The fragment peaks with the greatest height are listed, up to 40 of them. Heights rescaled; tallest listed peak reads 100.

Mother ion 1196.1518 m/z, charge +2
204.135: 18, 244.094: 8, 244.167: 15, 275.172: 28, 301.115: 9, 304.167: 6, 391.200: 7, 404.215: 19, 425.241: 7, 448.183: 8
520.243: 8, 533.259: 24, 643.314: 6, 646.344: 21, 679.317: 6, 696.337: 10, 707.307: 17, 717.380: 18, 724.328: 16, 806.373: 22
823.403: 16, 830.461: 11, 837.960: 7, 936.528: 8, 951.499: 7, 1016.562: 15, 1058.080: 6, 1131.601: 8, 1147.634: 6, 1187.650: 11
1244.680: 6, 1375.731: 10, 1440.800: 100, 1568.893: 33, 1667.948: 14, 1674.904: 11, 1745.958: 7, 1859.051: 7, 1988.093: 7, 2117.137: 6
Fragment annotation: 204.135 -> y2 +GK | 275.172 -> y3 +A | 404.215 -> y4 +E | 533.259 -> y5 +E | 646.344 -> y6 +L | 717.380 -> y7 +A | 830.461 -> y8 +L | 1016.562 -> y10 +SV | 1131.601 -> y11 +D | 1244.680 -> y12 +I | 1440.800 -> y14 +PV | 1568.893 -> y15 +K | 1667.948 -> y16 +V | 936.528 -> y18^2 +GF | 1058.080 -> y20^2 +NE | 391.200 -> b3 +LYN | 520.243 -> b4 +E | 724.328 -> b6 +GF | 823.403 -> b7 +V | 951.499 -> b8 +K | 1147.634 -> b10 +PV | 1375.731 -> b12 +ID | 1674.904 -> b15 +SVL | 837.960 -> b15^2 | 1745.958 -> b16 +A | 1859.051 -> b17 +L | 1988.093 -> b18 +E | 2117.137 -> b19 +E | 707.307 -> b6-NH3 | 806.373 -> b7-NH3 | 696.337 -> a6 | 1187.650 -> precursor-NH3^2 | 244.094 -> internal-NE | 301.115 -> internal-NEG | 304.167 -> internal-GFV | 425.241 -> internal-PVID | 448.183 -> internal-NEGF
Best candidate: LYNEGFVKPVIDSVLALEEAGK, probability 99%
Mods: none
Calculated mass: 2390.2733 Da
Mass error: +6.6 ppm
Intensity explained: 95%
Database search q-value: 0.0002
Protein: Enoyl reductase (ER) domain-containing protein (NEMVEDRAFT_v1g86996, A7RMP3)
Position in protein: 344-365
Species: Nematostella vectensis

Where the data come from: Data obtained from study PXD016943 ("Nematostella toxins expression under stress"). Sample origin: Nematostella vectensis. The study asks how abiotic stress affects venom (toxin) production in the sea anemone Nematostella vectensis from populations along a latitudinal cline. For proteomics, female polyps from a Massachusetts and a North Carolina population were exposed to a combined stress (heat, salinity, UV) or kept at control conditions, and their proteomes were compared by label-free quantification, with control and stress samples run in pairs and technical triplicates. Conditions of this sample: material: whole polyps (3 females pooled); strain: North Carolina population; treatment: control (20 °C, normal conditions). The protease here was trypsin. The peptide ions were fragmented by HCD; the mass spectrometer was Q Exactive.